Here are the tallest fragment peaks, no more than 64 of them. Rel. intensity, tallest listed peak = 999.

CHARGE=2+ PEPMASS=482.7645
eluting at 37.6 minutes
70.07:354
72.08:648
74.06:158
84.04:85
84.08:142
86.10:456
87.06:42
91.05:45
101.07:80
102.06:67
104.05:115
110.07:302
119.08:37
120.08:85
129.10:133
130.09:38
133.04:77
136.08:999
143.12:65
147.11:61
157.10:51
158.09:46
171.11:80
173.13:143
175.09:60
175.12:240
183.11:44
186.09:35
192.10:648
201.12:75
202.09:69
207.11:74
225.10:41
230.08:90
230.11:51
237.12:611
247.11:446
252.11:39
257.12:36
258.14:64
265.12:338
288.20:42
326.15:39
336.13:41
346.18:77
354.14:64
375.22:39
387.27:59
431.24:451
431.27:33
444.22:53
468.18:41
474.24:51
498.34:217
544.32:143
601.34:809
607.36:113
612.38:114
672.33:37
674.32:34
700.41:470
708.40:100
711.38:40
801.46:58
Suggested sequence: YTVGLGQAR [99%]
Modified residues: none; Elemental formula: C42H69N13O13; Theoretical neutral mass: 963.5138 Da; Precursor mass error: +0.7 ppm; Share of listed intensity explained: 66%; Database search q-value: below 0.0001; Species: Dicentrarchus labrax; Measured neutral mass: 963.514 Da
Fragment matches: 72.08 is imm(V); 74.06 is imm(T); 84.04 is imm(Q-17); 86.10 is imm(L/I); 101.07 is imm(Q); 129.10 is int. VG-28; 136.08 is imm(Y); 143.12 is int. GL-28; 157.10 is int. VG; 158.09 is y1-17; 171.11 is int. GL; 173.13 is int. TV-28; 175.12 is y1; 183.11 is int. TV-18; 186.09 is int. GQ; 201.12 is int. TV; 237.12 is a2; 247.11 is b2-18; 257.12 is int. GQA; 258.14 is int. TVG; 265.12 is b2; 346.18 is b3-18; 431.24 is y4; 544.32 is y5; 601.34 is y6; 700.41 is y7; 801.46 is y8

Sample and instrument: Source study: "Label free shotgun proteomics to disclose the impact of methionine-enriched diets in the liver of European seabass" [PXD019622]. The sample derives from Dicentrarchus labrax. Sample conditions: material: liver; time: 85 days of feeding. Proteins were subjected to digestion with trypsin. The mass spectrometer was Q Exactive.